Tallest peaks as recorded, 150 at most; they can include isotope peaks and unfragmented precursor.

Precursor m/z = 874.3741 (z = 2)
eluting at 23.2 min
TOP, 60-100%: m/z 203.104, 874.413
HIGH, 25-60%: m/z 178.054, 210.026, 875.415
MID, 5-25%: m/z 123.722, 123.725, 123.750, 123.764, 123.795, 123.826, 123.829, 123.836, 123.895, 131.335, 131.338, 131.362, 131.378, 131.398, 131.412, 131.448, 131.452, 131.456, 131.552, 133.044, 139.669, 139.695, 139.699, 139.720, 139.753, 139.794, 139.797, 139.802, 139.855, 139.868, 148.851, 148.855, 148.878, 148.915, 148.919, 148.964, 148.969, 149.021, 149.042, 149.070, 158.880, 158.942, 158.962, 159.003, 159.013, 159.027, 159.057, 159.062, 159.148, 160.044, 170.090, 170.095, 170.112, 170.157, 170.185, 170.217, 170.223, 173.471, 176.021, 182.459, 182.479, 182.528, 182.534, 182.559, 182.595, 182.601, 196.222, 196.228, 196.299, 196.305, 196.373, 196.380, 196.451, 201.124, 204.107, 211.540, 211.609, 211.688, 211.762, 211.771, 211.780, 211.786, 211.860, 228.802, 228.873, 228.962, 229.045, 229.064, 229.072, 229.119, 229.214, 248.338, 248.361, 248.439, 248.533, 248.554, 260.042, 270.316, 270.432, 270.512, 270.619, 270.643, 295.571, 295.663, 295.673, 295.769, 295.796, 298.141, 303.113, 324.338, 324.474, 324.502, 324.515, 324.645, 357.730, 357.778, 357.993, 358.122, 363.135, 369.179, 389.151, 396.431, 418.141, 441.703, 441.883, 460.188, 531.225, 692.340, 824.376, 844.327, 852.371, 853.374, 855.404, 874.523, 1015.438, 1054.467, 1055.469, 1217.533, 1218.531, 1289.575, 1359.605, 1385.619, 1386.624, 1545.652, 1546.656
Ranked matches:
* DLC[Carbamidomethyl]AAYPLHESGAC[Carbamidomethyl]PS, 99%
Mods: carbamidomethylation on C3 and carbamidomethylation on C14
Chemical formula: C73H110N20O26S2
Explained intensity: 22%
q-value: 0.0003
Protein: Serine hydroxymethyltransferase (glyA, A0A2C9CE24)
Neutral mass: 1746.734 Da
Cleavage: one end was not made by the enzyme
Stretches of unproven order: D1-L2, P7-L8, H9-A13, P15-S16
Peak identities: y2 = 203.104; y3 = 363.135; y8 = 844.327; y10 = 1054.467; y11 = 1217.533; y13 = 1359.605; b2 = 229.119; b3 = 389.151; b4 = 460.188; b5 = 531.225; b13 = 1385.619; b14 = 1545.652; a2 = 201.124; int. C[Carbamidomethyl]AA = 303.113; imm C(cam) = 133.044; y2 iso1 = 204.107; y10 iso1 = 1055.469; y11 iso1 = 1218.531; b13 iso1 = 1386.624; b14 iso1 = 1546.656

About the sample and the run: The biological source of the sample is Candidatus Kuenenia stuttgartensis. Recorded for this sample: run type: fraction series; strain: CSTR1; material: cell extract; extract: size exclusion fraction F18 (0.5 mL); fraction: F18. The protein sample was treated with trypsin for digestion. Mass spectrometer: Orbitrap Fusion. Fragmentation method: HCD.